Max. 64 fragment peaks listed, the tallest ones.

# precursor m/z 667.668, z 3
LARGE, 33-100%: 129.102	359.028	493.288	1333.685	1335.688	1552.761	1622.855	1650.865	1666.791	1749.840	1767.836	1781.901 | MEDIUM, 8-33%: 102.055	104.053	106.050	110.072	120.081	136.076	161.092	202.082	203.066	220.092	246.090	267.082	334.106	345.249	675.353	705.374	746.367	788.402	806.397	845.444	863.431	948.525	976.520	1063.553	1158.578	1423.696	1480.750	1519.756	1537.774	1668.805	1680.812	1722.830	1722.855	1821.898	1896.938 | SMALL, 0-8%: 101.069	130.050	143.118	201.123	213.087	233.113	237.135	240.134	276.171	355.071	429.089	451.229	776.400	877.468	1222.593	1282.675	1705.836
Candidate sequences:
- KQVHPDTGISSKAMGIMNS | 99%
Molecular formula: C83H141N25O28S2 | Monoisotopic mass: 1999.9819 Da | Bonds covered: 11 of 18 | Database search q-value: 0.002 | Neutral mass: 1999.982 Da | Order not shown by the fragments: K1-H4, P5-D6, T7-G8, S11-A13
Peak identities: {"1650.87": "b16+", "493.29": "b4+", "1781.90": "b17+", "863.43": "b8+", "110.07": "immonium H", "203.07": "y2-NH3+", "220.09": "y2+", "104.05": "immonium M", "976.52": "b9+", "705.37": "b6+", "202.08": "y2-H2O+", "1537.77": "b15+", "120.08": "b2-H2O++", "675.35": "b13++", "1480.75": "b14+", "948.53": "a9+", "1519.76": "b15-H2O+", "1063.55": "b10+", "788.40": "b7-H2O+", "106.05": "y1+", "334.11": "y3-NH3+", "240.13": "b2-NH3+"}

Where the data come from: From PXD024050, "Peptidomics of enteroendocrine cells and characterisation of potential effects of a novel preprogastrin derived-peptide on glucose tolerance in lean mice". Species of origin: Mus musculus. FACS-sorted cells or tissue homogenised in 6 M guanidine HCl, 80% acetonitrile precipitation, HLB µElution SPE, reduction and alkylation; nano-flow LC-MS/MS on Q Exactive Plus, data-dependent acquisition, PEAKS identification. The spectra come from peptides that were not subjected to protease digestion.